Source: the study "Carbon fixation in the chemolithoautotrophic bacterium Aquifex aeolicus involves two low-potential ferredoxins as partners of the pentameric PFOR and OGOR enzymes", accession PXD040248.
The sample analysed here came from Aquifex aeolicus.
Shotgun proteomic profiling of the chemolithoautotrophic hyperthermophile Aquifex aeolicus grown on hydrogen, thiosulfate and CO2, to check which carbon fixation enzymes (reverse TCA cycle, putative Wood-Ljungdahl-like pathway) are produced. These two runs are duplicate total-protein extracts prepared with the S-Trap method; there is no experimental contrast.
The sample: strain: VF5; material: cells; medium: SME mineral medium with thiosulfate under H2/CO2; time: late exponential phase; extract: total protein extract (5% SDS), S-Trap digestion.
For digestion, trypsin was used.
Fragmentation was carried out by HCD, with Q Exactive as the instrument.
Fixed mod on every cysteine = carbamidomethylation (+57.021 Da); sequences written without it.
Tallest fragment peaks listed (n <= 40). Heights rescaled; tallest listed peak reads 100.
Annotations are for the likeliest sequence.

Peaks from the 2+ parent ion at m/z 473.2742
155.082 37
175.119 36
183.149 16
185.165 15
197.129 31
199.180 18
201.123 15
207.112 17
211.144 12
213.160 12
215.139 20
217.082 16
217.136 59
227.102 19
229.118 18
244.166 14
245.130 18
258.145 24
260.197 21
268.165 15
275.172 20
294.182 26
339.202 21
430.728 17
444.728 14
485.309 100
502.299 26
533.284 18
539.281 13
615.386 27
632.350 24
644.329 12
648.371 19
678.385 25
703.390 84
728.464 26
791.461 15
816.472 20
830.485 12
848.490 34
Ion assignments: [(155.082, "b2"), (268.165, "b3"), (294.182, "y2"), (339.202, "b4"), (539.281, "b6"), (678.385, "y6"), (791.461, "y7"), (830.485, "y8-H2O"), (848.490, "y8")]
Call: PGIAAEIFK
Estimated probability: 99%
Modified residues: none | Elemental formula: C45H72N10O12 | Monoisotopic mass: 944.5331 Da | Mass error: +0.8 ppm | Intensity explained: 20% | Organism: Aquifex aeolicus | Precursor neutral mass: 944.534 Da